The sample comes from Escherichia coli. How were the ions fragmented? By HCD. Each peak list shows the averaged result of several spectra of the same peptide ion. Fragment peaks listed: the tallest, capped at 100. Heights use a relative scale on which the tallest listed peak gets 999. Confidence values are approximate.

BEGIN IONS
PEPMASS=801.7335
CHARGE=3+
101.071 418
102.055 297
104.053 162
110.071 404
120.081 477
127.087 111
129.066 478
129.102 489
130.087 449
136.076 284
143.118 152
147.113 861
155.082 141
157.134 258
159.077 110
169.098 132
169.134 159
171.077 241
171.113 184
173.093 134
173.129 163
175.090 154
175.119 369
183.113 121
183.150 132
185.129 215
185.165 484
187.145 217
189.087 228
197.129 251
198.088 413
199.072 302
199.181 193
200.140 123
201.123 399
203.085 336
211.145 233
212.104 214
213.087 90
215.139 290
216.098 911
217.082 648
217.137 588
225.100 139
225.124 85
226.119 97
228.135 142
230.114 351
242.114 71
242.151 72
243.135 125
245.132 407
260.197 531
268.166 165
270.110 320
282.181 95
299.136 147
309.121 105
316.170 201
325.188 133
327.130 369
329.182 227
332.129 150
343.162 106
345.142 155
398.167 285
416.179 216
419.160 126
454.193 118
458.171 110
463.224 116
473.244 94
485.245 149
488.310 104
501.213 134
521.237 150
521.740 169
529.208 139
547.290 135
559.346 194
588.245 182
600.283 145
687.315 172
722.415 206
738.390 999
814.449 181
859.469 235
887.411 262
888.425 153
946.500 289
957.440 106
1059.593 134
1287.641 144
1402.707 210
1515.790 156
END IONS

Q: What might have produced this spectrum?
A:
1) GASEAMIVELDNNLSHYAEVIK (confidence 0.99)

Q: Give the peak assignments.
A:
a2	101.071
imm(E)	102.055
imm(M)	104.053
imm(H)	110.071
b2	129.066
y1-H2O	129.102
y1-NH3	130.087
imm(Y)	136.076
y1	147.113
b3-H2O	198.088
b3	216.098
y2	260.197
int AMI	316.170
b4-H2O	327.130
int EAM	332.129
int LDN	343.162
b4	345.142
b5-H2O	398.167
b5	416.179
int SEAM	419.160
int YAEV	463.224
int MIVE	473.244
y4	488.310
int HYAE	501.213
b6-H2O	529.208
y5	559.346
y6	722.415
y7	859.469
b9	888.425
y8	946.500
y9	1059.593
y12	1402.707
y13	1515.790

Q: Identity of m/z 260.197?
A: The signal at m/z 260.197 corresponds to y2, namely the last 2 residues (IK), charge 1+.

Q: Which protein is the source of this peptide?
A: Glycerate 2-kinase (garK, P23524), residues 213 to 234.

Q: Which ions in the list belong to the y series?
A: y1, y2, y4, y5, y6, y7, y8, y9, y12 and y13.